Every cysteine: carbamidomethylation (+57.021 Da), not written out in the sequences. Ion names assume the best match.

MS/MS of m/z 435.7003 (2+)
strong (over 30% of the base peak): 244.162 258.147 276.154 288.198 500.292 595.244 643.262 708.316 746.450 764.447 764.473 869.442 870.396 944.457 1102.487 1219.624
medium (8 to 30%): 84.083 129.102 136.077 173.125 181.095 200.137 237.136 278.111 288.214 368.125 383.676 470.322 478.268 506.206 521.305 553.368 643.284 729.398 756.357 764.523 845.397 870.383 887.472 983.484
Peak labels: 276.154: y2, 506.206: y4, 643.262: y5, 595.244: b5, 129.102: y1-H2O, 200.137: a2, 870.396: p
Matches:
1. NLHDDEK [fairly confident]
Modifications: none; Formula: C35H55N11O15; Monoisotopic mass: 869.3879 Da; Mass error: -2.1 ppm; Share of listed intensity explained: 23%; Backbone bonds with an ion: 3 of 6; Protein: Chaperonin GroEL (groEL, P42383); Taxon: Helicobacter pylori; Order not fixed by the main ion series: N1-L2, E6-K7

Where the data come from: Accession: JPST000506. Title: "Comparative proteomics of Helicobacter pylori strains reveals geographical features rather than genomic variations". Recorded for this sample: organism: Helicobacter pylori. The enzyme used for digestion was trypsin.